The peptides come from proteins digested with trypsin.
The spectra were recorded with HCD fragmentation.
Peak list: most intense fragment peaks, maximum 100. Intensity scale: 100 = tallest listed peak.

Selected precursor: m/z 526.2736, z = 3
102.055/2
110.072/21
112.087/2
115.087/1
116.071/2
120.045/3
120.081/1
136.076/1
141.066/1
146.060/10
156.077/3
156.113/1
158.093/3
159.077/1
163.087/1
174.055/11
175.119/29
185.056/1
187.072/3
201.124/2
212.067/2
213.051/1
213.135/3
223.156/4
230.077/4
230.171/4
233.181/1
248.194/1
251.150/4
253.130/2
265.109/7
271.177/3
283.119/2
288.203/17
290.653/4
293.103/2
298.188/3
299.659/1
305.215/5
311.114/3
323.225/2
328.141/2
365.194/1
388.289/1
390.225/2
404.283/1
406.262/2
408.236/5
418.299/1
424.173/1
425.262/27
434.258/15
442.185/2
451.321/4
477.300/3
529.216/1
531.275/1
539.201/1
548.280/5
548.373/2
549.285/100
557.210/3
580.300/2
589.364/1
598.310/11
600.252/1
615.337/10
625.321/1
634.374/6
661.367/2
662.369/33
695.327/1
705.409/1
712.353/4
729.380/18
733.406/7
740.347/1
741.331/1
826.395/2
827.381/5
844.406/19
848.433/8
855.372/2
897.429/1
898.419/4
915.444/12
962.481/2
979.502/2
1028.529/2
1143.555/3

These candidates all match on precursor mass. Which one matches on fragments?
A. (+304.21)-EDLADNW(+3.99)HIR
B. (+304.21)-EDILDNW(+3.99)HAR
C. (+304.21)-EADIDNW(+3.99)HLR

A
Matched b and y fragment ions: 17 for A, 7 for B and 13 for C.

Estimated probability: 0.90
Peak assignments: 102.055 (immonium E), 110.072 (immonium H), 112.087 (immonium R-NH3), 158.093 (y(1)-NH3), 159.077 (internal AD-CO), 175.119 (y(1)), 187.072 (internal AD), 213.135 (y(3)++), 223.156 (internal HI-CO), 230.077 (internal DN), 251.150 (internal HI), 271.177 (y(2)-NH3), 288.203 (y(2)), 299.659 (y(4)-NH3++), 305.215 (intact tag), 328.141 (internal W(+3.99)H), 365.194 (y(5)++), 406.262 (a(1)), 408.236 (y(3)-NH3), 425.262 (y(3)), 434.258 (b(1)), 442.185 (internal NW(+3.99)H), 531.275 (b(2)-H2O), 549.285 (b(2)), 557.210 (internal DNW(+3.99)H), 598.310 (y(4)-NH3), 615.337 (y(4)), 634.374 (a(3)), 662.369 (b(3)), 705.409 (a(4)), 712.353 (y(5)-NH3), 729.380 (y(5)), 733.406 (b(4)), 826.395 (y(6)-H2O), 827.381 (y(6)-NH3), 844.406 (y(6)), 848.433 (b(5)), 897.429 (y(7)-H2O), 898.419 (y(7)-NH3), 915.444 (y(7)), 962.481 (b(6)), 1028.529 (y(8)), 1143.555 (y(9))